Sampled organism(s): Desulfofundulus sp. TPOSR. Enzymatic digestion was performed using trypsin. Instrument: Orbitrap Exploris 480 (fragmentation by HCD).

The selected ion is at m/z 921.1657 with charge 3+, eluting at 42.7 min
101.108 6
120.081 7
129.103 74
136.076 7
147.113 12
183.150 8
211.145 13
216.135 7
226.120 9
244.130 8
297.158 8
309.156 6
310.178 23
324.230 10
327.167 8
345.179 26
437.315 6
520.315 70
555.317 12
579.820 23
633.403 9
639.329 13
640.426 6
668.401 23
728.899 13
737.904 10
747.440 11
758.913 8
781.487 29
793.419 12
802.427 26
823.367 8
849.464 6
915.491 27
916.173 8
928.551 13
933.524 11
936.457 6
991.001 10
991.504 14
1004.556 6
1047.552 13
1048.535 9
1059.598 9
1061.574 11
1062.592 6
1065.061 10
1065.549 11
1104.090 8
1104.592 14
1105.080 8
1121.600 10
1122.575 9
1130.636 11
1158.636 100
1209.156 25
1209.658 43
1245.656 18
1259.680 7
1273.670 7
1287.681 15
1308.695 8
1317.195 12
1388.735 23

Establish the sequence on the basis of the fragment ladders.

Charge 3+ and m/z 921.1657 put the neutral mass of the precursor at 2760.475 Da.

y ions: C-terminus first, starting mass water plus a proton (19.018):
y1 147.113: +128.095 = K
y2 310.178: +163.065 = Y
y4 520.315: +210.137 = a gap that could be L/I + P
y5 633.403: +113.088 = L/I
y6 747.440: +114.037 = N
y7 933.524: +186.084 = W
y8 1004.556: +71.032 = A
y9 1061.574: +57.018 = G
y10 1158.636: +97.062 = P
y11 1287.681: +129.045 = E
y12 1388.735: +101.054 = T
From the last y ion to the intact peptide (MH+): 1372.75 = a gap (residues unknown)

Here is the b series, read from the N-terminus and starting from a proton (1.007):
b2 216.135: +215.128 = a gap that could be K + S
b3 345.179: +129.044 = E
b5 555.317: +210.138 = a gap that could be L/I + P
b6 668.401: +113.084 = L/I
b7 781.487: +113.086 = L/I
b8 928.551: +147.064 = F
b9 1059.598: +131.047 = M
b10 1130.636: +71.038 = A
b11 1245.656: +115.020 = D

Given the precursor mass, the b ion at 1245.656 and the y ion at 1388.735 break bonds that are 128.10 apart: K

Partial sequence: [gap 215.128]E[gap 210.138]LLFMADKTEPGAWNL[gap 210.137]YK. I and L are not distinguished.

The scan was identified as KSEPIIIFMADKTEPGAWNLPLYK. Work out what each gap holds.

The gap of 215.128 is KS, calculated 215.127.
The gap of 210.138 is PI, calculated 210.137.
The gap of 210.137 is PL, calculated 210.137.
Its calculated mass is 2760.456 Da, and the precursor gives 2760.475.

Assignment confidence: 99%
What each peak is:
101.108 → a1
120.081 → immonium F
129.103 → y1-H2O
136.076 → immonium Y
147.113 → y1
183.150 → int(PI-CO)
211.145 → int(PI)
216.135 → b2
226.120 → int(PGA)
244.130 → int(DK)
310.178 → y2
324.230 → int(PII)
327.167 → b3-H2O
345.179 → b3
437.315 → int(PIII)
520.315 → y4
555.317 → b5
579.820 → y10^2
633.403 → y5
639.329 → int(PGAWNL)
668.401 → b6
728.899 → b13-H2O^2
737.904 → b13^2
747.440 → y6
758.913 → y13^2
781.487 → b7
793.419 → b14-H2O^2
802.427 → b14^2
915.491 → precursor-NH3^3
928.551 → b8
933.524 → y7
991.001 → y17^2
991.504 → y17^2 iso1
1004.556 → y8
1047.552 → y18^2
1059.598 → b9
1061.574 → y9
1065.061 → b19^2
1104.090 → y19^2
1104.592 → y19^2 iso1
1121.600 → b20^2
1130.636 → b10
1158.636 → y10
1209.156 → y21^2
1209.658 → y21^2 iso1
1245.656 → b11
1273.670 → y22^2
1287.681 → y11
1308.695 → y23-NH3^2
1317.195 → y23^2
1388.735 → y12